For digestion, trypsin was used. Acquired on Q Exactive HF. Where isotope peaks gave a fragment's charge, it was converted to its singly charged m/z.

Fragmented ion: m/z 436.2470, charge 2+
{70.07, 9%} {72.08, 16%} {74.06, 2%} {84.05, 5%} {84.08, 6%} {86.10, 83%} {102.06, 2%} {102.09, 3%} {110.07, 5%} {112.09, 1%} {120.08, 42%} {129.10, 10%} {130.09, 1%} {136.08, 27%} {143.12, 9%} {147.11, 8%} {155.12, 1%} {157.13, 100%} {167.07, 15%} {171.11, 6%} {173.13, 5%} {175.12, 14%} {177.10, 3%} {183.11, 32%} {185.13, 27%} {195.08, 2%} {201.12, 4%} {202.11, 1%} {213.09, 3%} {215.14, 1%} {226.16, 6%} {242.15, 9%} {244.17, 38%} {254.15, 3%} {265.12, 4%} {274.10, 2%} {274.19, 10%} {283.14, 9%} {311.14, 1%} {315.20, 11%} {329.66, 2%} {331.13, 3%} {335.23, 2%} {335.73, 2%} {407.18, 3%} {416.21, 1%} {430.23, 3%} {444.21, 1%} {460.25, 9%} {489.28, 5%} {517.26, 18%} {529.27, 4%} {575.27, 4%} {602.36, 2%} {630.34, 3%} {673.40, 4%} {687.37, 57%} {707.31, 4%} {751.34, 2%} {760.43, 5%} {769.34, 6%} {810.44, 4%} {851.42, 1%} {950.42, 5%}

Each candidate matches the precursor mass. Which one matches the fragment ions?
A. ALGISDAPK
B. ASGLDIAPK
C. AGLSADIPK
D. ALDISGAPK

Candidate A.

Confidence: almost certain
Fragment assignments: 70.07 is Imm-P | 84.08 is Imm-K-NH3 | 86.10 is Imm-L/I | 129.10 is y1-H2O | 130.09 is y1-NH3 | 143.12 is int(LG-CO) | 147.11 is y1 | 157.13 is a2 | 171.11 is int(LG) | 173.13 is int(IS-CO) | 183.11 is int(IS-H2O) | 185.13 is b2 | 201.12 is int(IS) | 226.16 is y2-H2O | 242.15 is b3 | 244.17 is y2 | 274.10 is int(SDA) | 315.20 is y3 | 430.23 is y4 | 517.26 is y5 | 630.34 is y6 | 687.37 is y7